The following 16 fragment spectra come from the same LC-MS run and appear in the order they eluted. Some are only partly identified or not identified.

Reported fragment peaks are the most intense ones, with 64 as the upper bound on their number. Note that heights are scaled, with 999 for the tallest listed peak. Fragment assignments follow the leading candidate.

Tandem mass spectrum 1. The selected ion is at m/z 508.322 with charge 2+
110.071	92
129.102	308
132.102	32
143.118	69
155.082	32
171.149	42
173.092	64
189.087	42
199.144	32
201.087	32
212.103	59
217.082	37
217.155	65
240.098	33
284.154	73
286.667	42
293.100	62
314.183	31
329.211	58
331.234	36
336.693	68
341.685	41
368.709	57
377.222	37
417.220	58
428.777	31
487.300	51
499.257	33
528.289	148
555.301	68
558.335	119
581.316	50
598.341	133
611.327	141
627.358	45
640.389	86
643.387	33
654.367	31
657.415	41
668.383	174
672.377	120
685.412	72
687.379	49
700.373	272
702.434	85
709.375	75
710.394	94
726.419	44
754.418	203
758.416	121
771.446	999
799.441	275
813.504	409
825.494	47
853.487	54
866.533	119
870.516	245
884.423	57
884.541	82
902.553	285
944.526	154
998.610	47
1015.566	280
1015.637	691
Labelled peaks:
1015.64 precursor
813.50 b(7)
668.38 b(6)-NH3
866.53 b(8)-H2O
884.54 b(8)
685.41 b(6)
555.30 b(5)-NH3
286.67 b(5) 2+
657.42 a(6)
331.23 y(3)
132.10 y(1)
First choice: RRTSAIKAL
P(correct): 0.65
Other contenders: another sequence or form, 0.35
Another precursor seems to contribute: QEAEAAQRL/2 at m/z 508.26, with y(4) 487.30, y(5) 558.34, y(6) 687.38, y(7) 758.42, b(8) 884.42

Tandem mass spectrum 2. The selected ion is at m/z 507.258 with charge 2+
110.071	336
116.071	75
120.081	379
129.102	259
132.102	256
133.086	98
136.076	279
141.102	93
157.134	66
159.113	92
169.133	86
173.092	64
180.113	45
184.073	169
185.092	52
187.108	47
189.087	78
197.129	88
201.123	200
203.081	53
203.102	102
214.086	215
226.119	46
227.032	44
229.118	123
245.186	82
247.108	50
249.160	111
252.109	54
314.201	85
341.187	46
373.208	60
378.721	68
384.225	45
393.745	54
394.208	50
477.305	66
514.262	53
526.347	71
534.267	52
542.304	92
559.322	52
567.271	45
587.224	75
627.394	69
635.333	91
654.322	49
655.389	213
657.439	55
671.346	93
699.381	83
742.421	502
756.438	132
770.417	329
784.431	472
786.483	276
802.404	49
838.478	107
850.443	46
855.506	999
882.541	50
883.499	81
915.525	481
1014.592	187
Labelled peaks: -
First choice: unknown

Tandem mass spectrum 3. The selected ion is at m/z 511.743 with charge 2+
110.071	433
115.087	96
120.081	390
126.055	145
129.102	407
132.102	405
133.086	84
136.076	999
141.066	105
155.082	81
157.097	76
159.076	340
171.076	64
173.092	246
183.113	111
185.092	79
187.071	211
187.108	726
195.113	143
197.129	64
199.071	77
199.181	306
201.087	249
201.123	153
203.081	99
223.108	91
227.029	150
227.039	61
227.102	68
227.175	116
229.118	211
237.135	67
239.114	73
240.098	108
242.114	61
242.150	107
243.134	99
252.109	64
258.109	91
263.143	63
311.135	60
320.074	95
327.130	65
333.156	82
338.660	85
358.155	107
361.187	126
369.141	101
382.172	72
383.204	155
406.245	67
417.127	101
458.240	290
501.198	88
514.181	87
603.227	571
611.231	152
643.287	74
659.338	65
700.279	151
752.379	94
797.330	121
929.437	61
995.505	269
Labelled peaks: -
First choice: none found

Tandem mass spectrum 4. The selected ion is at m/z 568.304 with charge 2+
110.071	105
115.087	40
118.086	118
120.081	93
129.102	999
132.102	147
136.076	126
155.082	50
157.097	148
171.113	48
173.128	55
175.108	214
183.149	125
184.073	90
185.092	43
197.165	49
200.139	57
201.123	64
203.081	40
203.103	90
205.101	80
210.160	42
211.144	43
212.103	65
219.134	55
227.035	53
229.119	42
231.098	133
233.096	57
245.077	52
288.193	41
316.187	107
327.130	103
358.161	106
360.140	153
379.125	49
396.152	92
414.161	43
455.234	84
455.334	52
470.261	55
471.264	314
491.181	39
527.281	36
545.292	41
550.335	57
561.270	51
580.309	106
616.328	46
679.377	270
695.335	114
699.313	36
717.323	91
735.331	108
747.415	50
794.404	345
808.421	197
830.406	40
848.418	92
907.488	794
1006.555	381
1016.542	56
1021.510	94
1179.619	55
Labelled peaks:
907.49 y(7)
1006.56 y(8)
794.40 y(6)
679.38 y(5)
136.08 immonium Y
118.09 y(1)
358.16 internal LDE
201.12 a(2)
550.34 y(4)
229.12 b(2)
First choice: EVLDELYRV
P(correct): 0.98
Other contenders: n/a
Another precursor seems to contribute: TMAKESSIIGV/2 at m/z 568.31, with y(2) 175.11, b(2) 233.10, y(3) 288.19, b(5) 561.27, b(7) 735.33, b(8) 848.42

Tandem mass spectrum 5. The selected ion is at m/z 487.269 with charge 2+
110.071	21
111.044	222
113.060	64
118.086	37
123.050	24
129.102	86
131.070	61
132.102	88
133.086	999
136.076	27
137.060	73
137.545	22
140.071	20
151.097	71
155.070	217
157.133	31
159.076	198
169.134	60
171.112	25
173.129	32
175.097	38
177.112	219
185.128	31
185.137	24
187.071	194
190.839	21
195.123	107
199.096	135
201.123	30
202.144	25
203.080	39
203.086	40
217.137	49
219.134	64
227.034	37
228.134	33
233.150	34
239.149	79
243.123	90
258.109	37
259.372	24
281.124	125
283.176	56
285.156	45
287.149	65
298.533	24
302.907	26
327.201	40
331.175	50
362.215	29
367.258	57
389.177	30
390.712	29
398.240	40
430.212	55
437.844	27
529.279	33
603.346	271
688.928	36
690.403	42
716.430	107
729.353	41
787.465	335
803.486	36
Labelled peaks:
787.47 y(7)
603.35 y(5)
159.08 a(2)
187.07 b(2)
716.43 y(6)
132.10 y(1)
729.35 b(7)
258.11 b(3)
First choice: GEAIDRSLL
P(correct): 0.90
Other contenders: n/a

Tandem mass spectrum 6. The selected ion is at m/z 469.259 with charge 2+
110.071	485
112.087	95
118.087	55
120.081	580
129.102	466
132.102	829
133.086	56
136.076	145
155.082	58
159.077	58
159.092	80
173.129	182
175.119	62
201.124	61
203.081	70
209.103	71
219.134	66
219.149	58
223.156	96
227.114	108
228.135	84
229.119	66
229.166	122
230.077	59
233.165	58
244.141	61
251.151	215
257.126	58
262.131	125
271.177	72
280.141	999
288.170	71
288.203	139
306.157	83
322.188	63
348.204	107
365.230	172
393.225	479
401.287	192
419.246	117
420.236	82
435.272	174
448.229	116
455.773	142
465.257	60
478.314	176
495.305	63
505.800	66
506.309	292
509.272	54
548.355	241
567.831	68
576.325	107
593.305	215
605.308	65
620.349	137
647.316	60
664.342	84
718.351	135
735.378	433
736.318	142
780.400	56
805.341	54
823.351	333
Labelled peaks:
280.14 b(3)
132.10 y(1)
110.07 immonium H
393.23 b(4)
735.38 b(7)
506.31 b(5)
478.31 a(5)
435.27 internal AHLL
365.23 a(4)
620.35 b(6)
718.35 b(7)-NH3
262.13 b(3)-H2O
322.19 internal AHL
First choice: AAHLLNDAL
P(correct): 0.95
Other contenders: n/a

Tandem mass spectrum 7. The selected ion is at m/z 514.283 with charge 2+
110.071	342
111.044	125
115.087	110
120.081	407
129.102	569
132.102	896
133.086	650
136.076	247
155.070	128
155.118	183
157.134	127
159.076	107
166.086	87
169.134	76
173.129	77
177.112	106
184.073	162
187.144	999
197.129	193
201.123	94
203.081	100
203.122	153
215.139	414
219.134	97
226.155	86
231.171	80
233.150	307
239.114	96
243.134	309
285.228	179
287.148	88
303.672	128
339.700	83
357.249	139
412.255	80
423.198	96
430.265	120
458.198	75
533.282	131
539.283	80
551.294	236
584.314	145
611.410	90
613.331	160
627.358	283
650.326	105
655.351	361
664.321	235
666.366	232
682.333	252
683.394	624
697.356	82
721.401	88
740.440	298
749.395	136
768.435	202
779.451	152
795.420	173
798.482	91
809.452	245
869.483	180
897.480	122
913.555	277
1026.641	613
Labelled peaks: -
First choice: unidentified

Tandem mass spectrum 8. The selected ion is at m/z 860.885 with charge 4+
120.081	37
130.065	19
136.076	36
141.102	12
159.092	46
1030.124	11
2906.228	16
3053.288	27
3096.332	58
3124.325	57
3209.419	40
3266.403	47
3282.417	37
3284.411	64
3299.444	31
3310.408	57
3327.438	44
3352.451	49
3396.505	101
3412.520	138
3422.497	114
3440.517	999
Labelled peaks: -
First choice: no peptide assigned

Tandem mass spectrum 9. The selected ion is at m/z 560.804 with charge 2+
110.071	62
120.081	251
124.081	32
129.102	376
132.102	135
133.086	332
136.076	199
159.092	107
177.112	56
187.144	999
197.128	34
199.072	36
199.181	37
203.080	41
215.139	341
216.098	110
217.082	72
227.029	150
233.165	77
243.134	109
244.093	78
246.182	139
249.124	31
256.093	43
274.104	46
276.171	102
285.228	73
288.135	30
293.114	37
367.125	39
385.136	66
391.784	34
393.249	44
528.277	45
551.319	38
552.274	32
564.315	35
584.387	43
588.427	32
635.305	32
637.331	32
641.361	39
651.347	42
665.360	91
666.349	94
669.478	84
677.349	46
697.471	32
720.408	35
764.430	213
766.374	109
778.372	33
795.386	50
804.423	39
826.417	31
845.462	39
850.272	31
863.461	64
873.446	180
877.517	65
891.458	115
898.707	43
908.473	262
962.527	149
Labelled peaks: -
First choice: unknown

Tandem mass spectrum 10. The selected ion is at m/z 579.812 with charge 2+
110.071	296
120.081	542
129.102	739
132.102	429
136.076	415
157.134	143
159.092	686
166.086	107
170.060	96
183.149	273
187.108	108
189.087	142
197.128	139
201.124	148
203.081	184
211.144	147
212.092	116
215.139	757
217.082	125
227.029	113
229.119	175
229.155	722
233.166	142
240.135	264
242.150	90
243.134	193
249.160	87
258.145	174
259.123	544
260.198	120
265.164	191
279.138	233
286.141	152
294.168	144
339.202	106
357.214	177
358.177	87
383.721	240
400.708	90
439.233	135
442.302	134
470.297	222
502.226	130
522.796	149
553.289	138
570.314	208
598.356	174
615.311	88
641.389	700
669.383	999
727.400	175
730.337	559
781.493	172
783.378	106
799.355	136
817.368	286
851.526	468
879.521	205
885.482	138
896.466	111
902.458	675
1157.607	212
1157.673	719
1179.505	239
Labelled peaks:
159.09 immonium W
132.10 y(1)
240.14 b(2)-H2O
470.30 b(4)
357.21 b(3)
229.12 y(2)-NH3
727.40 b(6)
258.15 b(2)
598.36 b(5)
442.30 a(4)
339.20 b(3)-H2O
First choice: KEVIQEWNL
P(correct): 0.98
Other contenders: n/a

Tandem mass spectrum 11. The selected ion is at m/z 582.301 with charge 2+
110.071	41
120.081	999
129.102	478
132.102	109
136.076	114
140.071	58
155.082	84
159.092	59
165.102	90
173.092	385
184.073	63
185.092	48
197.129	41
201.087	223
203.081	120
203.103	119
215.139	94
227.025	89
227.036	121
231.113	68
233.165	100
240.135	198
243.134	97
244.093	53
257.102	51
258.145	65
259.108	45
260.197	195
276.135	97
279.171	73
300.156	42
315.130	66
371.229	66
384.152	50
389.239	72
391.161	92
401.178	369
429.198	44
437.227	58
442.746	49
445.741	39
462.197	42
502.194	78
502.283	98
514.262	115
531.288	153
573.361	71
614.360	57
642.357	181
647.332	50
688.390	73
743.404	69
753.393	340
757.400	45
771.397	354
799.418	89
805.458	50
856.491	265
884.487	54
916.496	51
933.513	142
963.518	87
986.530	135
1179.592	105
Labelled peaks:
120.08 immonium F
173.09 a(2)
201.09 b(2)
260.20 y(2)
132.10 y(1)
391.16 internal FQD
799.42 y(7)-NH3
963.52 y(8)
688.39 y(6)
389.24 y(3)
573.36 y(5)
315.13 internal QDA
371.23 y(3)-H2O
429.20 internal DALE
462.20 internal FQDA
300.16 internal DAL
First choice: AEFQDALEKL
P(correct): 0.98
Other contenders: n/a

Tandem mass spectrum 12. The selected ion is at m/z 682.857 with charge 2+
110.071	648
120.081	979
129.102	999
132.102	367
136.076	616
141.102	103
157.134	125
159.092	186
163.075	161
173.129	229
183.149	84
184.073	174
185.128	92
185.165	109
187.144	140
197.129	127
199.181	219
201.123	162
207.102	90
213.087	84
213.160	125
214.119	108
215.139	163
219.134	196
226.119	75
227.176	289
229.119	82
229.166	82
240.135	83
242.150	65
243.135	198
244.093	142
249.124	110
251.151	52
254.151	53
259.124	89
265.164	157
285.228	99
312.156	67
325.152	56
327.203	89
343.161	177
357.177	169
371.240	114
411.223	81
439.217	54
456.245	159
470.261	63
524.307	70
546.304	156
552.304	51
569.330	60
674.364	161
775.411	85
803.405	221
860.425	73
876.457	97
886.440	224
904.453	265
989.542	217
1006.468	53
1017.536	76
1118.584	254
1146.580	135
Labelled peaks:
120.08 immonium F
132.10 y(1)
904.45 b(7)
1118.58 a(9)
886.44 b(7)-H2O
803.41 b(6)
989.54 a(8)
219.13 y(2)
201.12 y(2)-H2O
674.36 b(5)
546.30 b(4)
1146.58 b(9)
371.24 a(3)
876.46 a(7)
775.41 a(6)
1017.54 b(8)
First choice: RELFQETLESL
P(correct): 0.99
Other contenders: n/a

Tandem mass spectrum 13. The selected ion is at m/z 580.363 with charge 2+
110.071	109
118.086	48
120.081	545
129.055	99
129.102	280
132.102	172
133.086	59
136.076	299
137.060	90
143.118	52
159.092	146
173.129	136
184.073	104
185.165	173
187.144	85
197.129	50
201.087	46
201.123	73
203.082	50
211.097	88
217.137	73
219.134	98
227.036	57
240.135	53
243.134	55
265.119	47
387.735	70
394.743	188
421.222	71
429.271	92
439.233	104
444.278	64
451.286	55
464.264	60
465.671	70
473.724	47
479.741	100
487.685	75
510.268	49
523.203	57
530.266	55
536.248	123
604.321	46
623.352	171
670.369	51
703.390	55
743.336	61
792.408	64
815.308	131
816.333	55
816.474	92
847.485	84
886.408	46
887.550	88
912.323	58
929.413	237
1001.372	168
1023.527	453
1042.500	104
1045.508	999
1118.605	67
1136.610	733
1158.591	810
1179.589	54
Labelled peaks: -
First choice: unknown

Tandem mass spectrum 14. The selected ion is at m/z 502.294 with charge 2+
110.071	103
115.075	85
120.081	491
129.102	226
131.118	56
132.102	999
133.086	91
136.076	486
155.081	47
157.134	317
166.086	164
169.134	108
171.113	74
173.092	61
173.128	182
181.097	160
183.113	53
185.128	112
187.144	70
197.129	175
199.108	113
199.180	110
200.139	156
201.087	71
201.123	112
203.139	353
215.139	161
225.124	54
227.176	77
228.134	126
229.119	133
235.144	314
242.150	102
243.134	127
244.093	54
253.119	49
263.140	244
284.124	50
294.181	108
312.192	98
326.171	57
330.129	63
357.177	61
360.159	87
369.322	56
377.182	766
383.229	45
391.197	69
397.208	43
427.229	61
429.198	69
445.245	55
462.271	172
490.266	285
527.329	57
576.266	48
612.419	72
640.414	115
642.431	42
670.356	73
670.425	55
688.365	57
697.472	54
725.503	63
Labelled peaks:
132.10 y(1)
377.18 b(3)
136.08 immonium Y
203.14 y(2)
235.14 a(2)
490.27 b(4)
263.14 b(2)
462.27 a(4)
185.13 y(2)-H2O
294.18 internal LPT-H2O
312.19 internal LPT
360.16 b(3)-NH3
670.36 b(6)-H2O
688.37 b(6)
383.23 internal PTIA
First choice: YVNLPTIAL
P(correct): 0.95
Other contenders: n/a

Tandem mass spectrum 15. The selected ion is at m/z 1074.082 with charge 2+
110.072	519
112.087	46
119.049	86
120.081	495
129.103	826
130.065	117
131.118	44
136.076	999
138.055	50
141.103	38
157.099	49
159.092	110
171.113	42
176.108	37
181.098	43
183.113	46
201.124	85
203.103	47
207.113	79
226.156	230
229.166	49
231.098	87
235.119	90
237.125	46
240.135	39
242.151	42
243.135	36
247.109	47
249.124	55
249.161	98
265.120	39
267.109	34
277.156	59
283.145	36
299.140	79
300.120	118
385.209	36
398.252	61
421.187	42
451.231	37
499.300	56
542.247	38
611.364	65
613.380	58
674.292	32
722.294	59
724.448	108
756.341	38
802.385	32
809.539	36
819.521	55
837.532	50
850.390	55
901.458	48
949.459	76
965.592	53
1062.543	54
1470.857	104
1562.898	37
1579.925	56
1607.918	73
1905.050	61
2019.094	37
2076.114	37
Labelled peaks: -
First choice: unknown

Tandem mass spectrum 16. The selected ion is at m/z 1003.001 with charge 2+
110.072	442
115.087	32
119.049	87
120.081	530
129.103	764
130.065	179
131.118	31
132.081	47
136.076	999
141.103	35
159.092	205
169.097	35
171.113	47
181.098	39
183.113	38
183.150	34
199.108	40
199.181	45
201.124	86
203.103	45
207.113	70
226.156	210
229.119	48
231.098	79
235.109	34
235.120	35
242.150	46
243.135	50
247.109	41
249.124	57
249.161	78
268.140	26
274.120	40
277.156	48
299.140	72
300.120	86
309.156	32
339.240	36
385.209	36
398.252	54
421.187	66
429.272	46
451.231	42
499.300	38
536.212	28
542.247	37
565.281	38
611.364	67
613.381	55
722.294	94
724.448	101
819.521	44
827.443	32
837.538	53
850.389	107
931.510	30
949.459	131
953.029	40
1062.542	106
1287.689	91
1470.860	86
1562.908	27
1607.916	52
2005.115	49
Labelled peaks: -
First choice: unassigned

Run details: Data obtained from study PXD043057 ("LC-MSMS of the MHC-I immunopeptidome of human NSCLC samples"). Origin (species): Homo sapiens. Recorded for this sample: material: lung tumor tissue; clinical group: non-small cell lung carcinoma; extract: MHC class I immunoprecipitation (W6/32), eluted peptides. Take into account that no protease digestion was applied to these peptides. Which instrument? orbitrap.